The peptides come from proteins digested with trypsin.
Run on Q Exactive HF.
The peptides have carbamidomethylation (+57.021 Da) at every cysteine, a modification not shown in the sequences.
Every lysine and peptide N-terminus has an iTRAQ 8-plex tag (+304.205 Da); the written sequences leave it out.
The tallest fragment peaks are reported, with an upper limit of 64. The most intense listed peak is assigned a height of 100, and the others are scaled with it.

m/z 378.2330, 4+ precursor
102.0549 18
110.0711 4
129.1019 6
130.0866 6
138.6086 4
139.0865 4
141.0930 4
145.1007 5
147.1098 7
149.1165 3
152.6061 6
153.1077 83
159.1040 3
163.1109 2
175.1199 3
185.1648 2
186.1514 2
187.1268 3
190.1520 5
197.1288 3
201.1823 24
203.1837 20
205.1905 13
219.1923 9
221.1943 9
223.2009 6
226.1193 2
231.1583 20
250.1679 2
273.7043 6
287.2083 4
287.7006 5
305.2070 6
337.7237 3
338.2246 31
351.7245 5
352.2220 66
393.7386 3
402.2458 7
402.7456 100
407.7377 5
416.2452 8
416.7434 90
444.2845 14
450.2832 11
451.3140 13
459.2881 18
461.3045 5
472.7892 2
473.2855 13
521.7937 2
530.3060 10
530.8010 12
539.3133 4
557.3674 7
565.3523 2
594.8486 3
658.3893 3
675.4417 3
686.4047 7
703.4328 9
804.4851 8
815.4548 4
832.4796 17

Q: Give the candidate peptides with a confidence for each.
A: RIEELNK [very high, 99%]

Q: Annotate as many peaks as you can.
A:
y1	451.3140
y2	565.3523
b1	461.3045
b1^2	231.1583
b2^2	287.7006
b3	703.4328
b3^2	352.2220
b4	832.4796
b4^2	416.7434
b5^2	473.2855
b6^2	530.3060
b2-NH3	557.3674
b3-NH3	686.4047
b4-NH3	815.4548
b4-H2O^2	407.7377
b6-NH3^2	521.7937
a3	675.4417
a4	804.4851
imm(E)	102.0549

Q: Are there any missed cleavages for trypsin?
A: Missed sites: 1, after R1.

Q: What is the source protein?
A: Coiled-coil domain-containing protein 186 (A0A8C2PKW0), residues 392 to 398 (other genes whose proteins hold it: 14).

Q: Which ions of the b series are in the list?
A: b1, b2, b3, b4, b5 and b6.